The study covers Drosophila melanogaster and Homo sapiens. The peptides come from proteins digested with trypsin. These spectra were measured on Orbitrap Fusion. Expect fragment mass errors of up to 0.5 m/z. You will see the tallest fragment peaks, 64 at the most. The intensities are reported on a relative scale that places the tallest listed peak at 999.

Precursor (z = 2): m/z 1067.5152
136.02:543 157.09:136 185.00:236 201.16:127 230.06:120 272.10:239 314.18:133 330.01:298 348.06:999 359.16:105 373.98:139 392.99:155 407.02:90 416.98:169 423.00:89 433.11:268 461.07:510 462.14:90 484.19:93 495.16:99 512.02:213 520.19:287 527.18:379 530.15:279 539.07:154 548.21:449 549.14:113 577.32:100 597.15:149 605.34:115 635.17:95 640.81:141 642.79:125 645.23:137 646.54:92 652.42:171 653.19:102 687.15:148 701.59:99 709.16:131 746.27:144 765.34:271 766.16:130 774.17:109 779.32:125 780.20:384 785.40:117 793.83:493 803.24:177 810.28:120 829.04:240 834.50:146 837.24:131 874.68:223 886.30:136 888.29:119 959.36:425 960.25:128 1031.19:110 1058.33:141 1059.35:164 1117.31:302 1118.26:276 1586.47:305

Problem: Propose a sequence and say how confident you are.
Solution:
  SPYLSPTGTISAANSC(+57.02)PASPR 0.99

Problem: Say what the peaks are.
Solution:
y2	272.10
y3	359.16
y5	527.18
y6	687.15
y7	774.17
y8	888.29
y9	959.36
y11	1117.31
y16	1586.47
y16^2	793.83
y17^2	837.24
b2	185.00
b3	348.06
b4	461.07
b5	548.21
b6	645.23
b7	746.27
b8	803.24
b3-H2O	330.01
b5-H2O	530.15
b9-H2O	886.30
a4	433.11
a5	520.19
a2 or y1-H2O	157.09
precursor-H2O^2	1058.33
imm(Y)	136.02
b4 13C	462.14
b5 13C	549.14
y9 13C	960.25

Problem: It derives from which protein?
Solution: Forkhead box K, isoform N (FoxK, M9PF47, Drosophila melanogaster), residues 397 to 417.